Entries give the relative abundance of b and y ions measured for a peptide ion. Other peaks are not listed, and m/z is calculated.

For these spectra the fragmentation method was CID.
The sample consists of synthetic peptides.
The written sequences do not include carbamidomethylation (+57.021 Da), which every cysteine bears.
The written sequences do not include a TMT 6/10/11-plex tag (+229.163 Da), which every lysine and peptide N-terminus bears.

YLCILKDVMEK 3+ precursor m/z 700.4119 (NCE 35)
376.276 15 y1
393.234 14 b1
505.318 10 y2
506.318 11 b2
604.360 11 y6++
625.391 19 b6++
636.359 22 y3
660.902 10 y7++
666.348 10 b3
682.904 100 b7++
717.444 7 y8++
732.438 21 b8++
735.427 38 y4
779.432 8 b4
797.959 30 b9++
850.454 14 y5
854.001 32 y10++
862.480 22 b10++
892.516 8 b5
1207.712 5 y6
1320.796 1 y7
1364.801 2 b7

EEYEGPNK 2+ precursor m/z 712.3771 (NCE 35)
359.213 22 b1
376.276 16 y1
488.255 45 b2
490.319 5 y2
587.371 25 y3
644.393 100 y4
651.319 29 b3
773.435 22 y5
780.361 81 b4
837.383 24 b5
934.436 2 b6
936.499 38 y6
1048.479 15 b7
1065.541 20 y7

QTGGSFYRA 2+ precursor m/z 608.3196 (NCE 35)
358.229 14 b1
409.219 2 y3
459.276 6 b2
516.298 4 b3
563.796 46 b8++
573.319 100 b4
643.320 3 y5
660.351 13 b5
700.341 3 y6
757.363 13 y7
807.420 31 b6
858.410 29 y8
970.483 12 b7

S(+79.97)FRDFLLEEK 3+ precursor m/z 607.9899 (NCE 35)
188.642 1 y1++
253.163 1 y2++
317.684 2 y3++
350.673 19 b3++
374.226 3 y4++
376.276 51 y1
397.169 14 b1
408.186 36 b4++
430.768 3 y5++
481.720 78 b5++
504.302 9 y6++
505.318 81 y2
538.262 75 b6++
544.237 4 b2
561.816 16 y7++
594.804 79 b7++
634.361 100 y3
639.866 13 y8++
659.326 70 b8++
700.338 4 b3
713.401 57 y9++
723.847 41 b9++
747.445 85 y4
815.365 4 b4
860.529 17 y5
962.433 2 b5
1007.597 25 y6
1075.517 5 b6
1122.624 8 y7

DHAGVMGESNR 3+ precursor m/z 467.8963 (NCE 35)
241.632 8 b2++
277.150 11 b3++
305.661 45 b4++
345.197 2 b1
347.153 9 y6++
355.195 100 b5++
376.194 9 y3
396.687 3 y7++
420.715 39 b6++
449.226 16 b7++
460.716 5 y9++
482.256 19 b2
505.237 9 y4
513.747 8 b8++
553.293 4 b3
557.263 2 b9++
562.258 75 y5
610.315 11 b4
693.298 48 y6
709.383 13 b5
792.367 3 y7
849.388 8 y8

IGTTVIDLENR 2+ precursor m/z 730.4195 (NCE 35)
289.162 26 y2
343.254 9 b1
400.276 3 b2
418.204 2 y3
501.323 6 b3
531.289 88 y4
602.371 9 b4
646.315 3 y5
701.440 17 b5
759.400 5 y6
814.524 13 b6
858.468 4 y7
929.551 100 b7
959.516 6 y8
1042.635 8 b8
1060.563 6 y9
1117.585 27 y10
1171.677 24 b9
1285.720 6 b10

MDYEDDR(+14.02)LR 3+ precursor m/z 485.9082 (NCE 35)
175.119 6 y1
229.664 25 y3++
287.177 100 y4++
288.203 8 y2
344.690 15 y5++
361.211 2 b1
458.320 3 y3
476.238 26 b2
490.743 1 y7++
584.761 5 b7++
639.301 5 b3
641.303 9 b8++
768.344 6 b4
883.370 35 b5
998.397 5 b6

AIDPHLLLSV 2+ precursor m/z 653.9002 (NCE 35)
382.219 7 b5++
431.286 1 y4
438.761 20 b6++
495.303 38 b7++
529.318 100 b3
544.370 1 y5
551.845 33 b8++
595.361 16 b9++
626.371 2 b4
763.430 4 b5
778.482 59 y7
876.514 4 b6
989.598 1 b7

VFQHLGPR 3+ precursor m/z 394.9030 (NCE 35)
175.119 4 y1
272.172 4 y2
290.172 23 y5++
329.193 72 y3
371.216 100 b4++
427.735 39 y7++
442.277 53 y4
456.269 9 b6++
476.307 7 b2
579.336 10 y5
604.366 36 b3
741.424 4 b4

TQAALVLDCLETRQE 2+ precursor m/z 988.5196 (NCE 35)
331.218 5 b1
432.220 3 y3
459.276 14 b2
530.314 20 b3
533.268 26 y4
601.351 35 b4
662.310 4 y5
714.435 45 b5
775.394 5 y6
813.503 44 b6
850.964 31 b13++
914.993 11 b14++
926.587 20 b7
935.425 100 y7
1041.614 74 b8
1050.452 19 y8
1163.536 32 y9
1201.645 6 b9
1262.604 24 y10
1314.729 5 b10
1375.689 16 y11
1443.771 18 b11
1446.726 15 y12
1517.763 11 y13
1544.819 2 b12
1645.821 6 y14

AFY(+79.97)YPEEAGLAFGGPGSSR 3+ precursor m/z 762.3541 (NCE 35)
262.151 6 y2
301.207 5 b1
349.183 12 y3
406.204 3 y4
418.206 3 y9++
448.276 5 b2
474.749 11 y10++
503.257 42 y5
538.778 8 y12++
560.279 80 y6
603.299 20 y13++
617.300 77 y7
667.820 3 y14++
691.305 34 b3
716.347 31 y15++
764.369 2 y8
797.878 17 y16++
835.406 100 y9
854.369 48 b4
919.393 6 y17++
948.490 11 y10
951.422 5 b5
992.927 3 y18++
1005.511 14 y11
1076.548 3 y12
1080.464 26 b6
1205.591 2 y13
1209.507 9 b7
1280.544 8 b8
1337.565 5 b9
1450.649 3 b10
1521.686 2 b11

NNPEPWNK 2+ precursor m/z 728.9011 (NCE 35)
344.213 21 b1
376.276 13 y1
387.229 2 y4++
458.256 47 b2
490.319 13 y2
555.309 5 b3
557.298 1 y7++
676.398 5 y3
684.351 68 b4
773.451 100 y4
781.404 2 b5
902.493 5 y5
967.484 8 b6
999.546 71 y6
1081.526 12 b7
1113.589 16 y7

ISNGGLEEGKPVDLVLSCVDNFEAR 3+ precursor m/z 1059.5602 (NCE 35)
343.254 3 b1
430.286 2 b2
522.267 1 y4
544.329 3 b3
601.351 1 b4
636.310 25 y5
658.372 2 b5
722.414 33 b10++
751.337 3 y6
771.456 5 b6
820.475 10 b12++
850.405 2 y7
877.988 100 b13++
900.499 8 b7
934.530 15 b14++
984.064 10 b15++
1010.436 5 y8
1029.541 13 b8
1040.606 9 b16++
1074.570 9 y17++
1084.122 2 b17++
1086.563 3 b9
1097.468 10 y9
1139.091 5 y18++
1164.138 2 b18++
1203.612 1 y19++
1210.552 12 y10
1213.672 3 b19++
1260.154 2 y20++
1271.185 29 b20++
1288.665 3 y21++
1309.620 6 y11
1317.176 4 y22++
1328.207 3 b21++
1374.197 3 y23++
1401.741 1 b22++
1417.713 11 y24++
1422.705 28 y12
1443.821 5 b10
1466.262 4 b23++
1501.781 11 b24++
1537.732 4 y13
1733.853 11 y15